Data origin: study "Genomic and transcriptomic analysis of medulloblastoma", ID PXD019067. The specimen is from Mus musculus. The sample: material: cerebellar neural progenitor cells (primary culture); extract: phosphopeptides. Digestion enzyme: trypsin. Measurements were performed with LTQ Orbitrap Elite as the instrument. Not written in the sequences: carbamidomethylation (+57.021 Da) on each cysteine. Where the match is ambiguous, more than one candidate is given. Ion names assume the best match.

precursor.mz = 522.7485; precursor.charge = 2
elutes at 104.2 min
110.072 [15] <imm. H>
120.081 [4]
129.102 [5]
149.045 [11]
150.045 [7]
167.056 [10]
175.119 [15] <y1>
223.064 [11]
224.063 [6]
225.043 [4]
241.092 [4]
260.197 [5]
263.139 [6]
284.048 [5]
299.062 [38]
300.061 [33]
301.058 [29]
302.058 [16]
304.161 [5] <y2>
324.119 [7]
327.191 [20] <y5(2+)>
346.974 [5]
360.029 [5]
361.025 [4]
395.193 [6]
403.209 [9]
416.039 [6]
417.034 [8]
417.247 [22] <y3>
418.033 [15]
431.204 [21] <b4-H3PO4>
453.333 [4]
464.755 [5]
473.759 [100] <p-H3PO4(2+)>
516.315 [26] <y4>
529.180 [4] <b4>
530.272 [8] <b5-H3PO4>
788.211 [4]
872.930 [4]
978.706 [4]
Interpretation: [Gln->pyro-Glu]-QS[Phospho]IHVLER
Match confidence: 99%
Other candidates: none
Modifications: cyclisation to pyroglutamate on the N-terminus and phosphorylation on S2 | Intensity explained: 46% | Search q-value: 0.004 | Species: Mus musculus | Precursor neutral mass: 1043.482 Da